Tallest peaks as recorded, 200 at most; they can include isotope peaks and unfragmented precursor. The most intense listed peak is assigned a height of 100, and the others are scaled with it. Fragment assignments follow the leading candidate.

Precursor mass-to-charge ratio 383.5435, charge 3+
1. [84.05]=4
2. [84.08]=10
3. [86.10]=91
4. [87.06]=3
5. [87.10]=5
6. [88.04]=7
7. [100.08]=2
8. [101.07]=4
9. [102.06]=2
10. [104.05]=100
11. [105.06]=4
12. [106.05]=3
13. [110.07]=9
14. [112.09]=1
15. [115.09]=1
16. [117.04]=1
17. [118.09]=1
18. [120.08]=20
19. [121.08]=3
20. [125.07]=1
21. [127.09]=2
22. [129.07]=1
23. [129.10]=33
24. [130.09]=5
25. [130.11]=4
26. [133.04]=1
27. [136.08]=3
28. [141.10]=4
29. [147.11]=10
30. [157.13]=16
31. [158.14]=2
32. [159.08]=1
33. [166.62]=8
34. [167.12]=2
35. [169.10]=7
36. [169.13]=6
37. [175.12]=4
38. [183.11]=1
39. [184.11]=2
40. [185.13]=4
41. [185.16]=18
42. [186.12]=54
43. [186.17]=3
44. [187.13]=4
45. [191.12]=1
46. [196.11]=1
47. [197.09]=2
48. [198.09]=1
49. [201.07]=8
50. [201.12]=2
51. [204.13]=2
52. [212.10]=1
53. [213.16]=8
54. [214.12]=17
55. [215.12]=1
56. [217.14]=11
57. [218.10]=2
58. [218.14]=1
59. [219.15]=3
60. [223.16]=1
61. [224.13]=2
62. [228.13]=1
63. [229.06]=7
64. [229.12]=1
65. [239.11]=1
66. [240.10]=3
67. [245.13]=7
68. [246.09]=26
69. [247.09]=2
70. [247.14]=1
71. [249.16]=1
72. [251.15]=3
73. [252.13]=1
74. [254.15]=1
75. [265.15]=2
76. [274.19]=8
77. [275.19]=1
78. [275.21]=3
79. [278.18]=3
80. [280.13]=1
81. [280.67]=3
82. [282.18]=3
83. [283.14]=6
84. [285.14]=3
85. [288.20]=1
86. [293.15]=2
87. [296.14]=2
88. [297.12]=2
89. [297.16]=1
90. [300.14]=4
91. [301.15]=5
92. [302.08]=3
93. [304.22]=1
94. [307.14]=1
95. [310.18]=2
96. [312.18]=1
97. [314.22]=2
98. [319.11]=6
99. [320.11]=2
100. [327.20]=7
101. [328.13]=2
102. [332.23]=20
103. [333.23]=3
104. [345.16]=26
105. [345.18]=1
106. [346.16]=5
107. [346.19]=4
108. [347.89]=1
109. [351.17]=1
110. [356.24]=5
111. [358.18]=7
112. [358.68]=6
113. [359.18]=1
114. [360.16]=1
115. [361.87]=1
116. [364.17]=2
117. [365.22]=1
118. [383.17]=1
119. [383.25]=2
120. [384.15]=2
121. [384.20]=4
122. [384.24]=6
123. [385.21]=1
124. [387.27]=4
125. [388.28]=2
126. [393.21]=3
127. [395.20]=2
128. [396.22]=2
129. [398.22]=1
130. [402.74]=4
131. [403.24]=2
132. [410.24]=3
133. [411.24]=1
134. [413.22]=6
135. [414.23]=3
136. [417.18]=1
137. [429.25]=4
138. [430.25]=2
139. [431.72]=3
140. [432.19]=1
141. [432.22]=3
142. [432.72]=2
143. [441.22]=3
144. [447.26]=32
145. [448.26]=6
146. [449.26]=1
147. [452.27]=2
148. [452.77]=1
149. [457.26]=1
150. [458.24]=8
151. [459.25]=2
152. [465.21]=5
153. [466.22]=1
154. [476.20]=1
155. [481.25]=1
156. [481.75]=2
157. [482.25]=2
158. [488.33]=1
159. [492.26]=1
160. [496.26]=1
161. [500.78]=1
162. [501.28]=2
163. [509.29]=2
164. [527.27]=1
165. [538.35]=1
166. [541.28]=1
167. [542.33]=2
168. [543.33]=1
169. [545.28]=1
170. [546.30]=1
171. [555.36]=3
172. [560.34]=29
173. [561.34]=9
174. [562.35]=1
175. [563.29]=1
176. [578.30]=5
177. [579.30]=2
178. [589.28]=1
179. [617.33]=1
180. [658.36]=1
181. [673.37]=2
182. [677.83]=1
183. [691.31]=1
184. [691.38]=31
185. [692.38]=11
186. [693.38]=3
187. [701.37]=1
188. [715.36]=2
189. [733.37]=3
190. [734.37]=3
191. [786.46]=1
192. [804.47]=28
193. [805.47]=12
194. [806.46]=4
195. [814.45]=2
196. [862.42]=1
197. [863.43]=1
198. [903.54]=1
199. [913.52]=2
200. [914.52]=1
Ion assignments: y1 (147.11); y2 (275.21); y3 (332.23); y3^2+ (166.62); y4 (447.26); y4^2+ (224.13); y5 (560.34); y5^2+ (280.67); y6 (691.38); y6^2+ (346.19); y7 (804.47); y7^2+ (402.74); y8 (903.54); y8^2+ (452.27); y9^2+ (509.29); b2 (246.09); b3 (345.16); b4 (458.24); b5 (589.28); y1-18 (129.10); y1-17 (130.09); y3-18 (314.22); y4-18 (429.25); y5-18 (542.33); y6-18 (673.37); y7-18 (786.46); y9-17^2+ (500.78); b2-17 (229.06); b3-17 (328.13); b4-17 (441.22); a2 (218.10); a4 (430.25); VL-28 internal (185.16); GK internal (186.12); LD-28 internal (201.12); VL internal (213.16); NV internal (214.12); LM-28 internal (217.14); LD internal (229.12); LM internal (245.13); DGK internal (301.15); NVL internal (327.20); MLD internal (360.16); MLDG internal (417.18); imm(K-17) (84.08); imm(L/I) (86.10); imm(N) (87.06); imm(D) (88.04); imm(M) (104.05); imm(L/I) M+1 (87.10); imm(M) M+1 (105.06); y1-18 M+1 (130.11); y3^2+ M+1 (167.12); VL-28 internal M+1 (186.17); GK internal M+1 (187.13); NV internal M+1 (215.12); LM-28 internal M+1 (218.14); b2 M+1 (247.09); y3 M+1 (333.23); b3 M+1 (346.16); y7^2+ M+1 (403.24); y4 M+1 (448.26); y4 M+2 (449.26); y8^2+ M+1 (452.77); b4 M+1 (459.25); y5-18 M+1 (543.33); y5 M+1 (561.34); y5 M+2 (562.35); y6 M+1 (692.38); y6 M+2 (693.38); y7 M+1 (805.47); y7 M+2 (806.46)
Call: MNVLMLDGKK
Confidence in the match: 99%
PTMs: none
Mass error: -0.6 ppm
Backbone bonds with an ion: 9 of 9
From protein: Small ribosomal subunit protein uS7 (rpsG, Q0K610)
Organism: Cupriavidus necator
Termini: one end was not made by the enzyme

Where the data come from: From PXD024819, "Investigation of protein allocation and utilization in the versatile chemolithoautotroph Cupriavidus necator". organism=Cupriavidus necator H16. Experimental condition: strain: H16 (DSM 428); genome: GCA_000009285.2; material: whole cells; setting: chemostat steady state; medium: minimal medium, ammonium limitation (fructose carbon source); dilution rate: 0.20 per hour. Cleaved with trypsin. The instrument was Q Exactive HF, and the fragmentation method was HCD.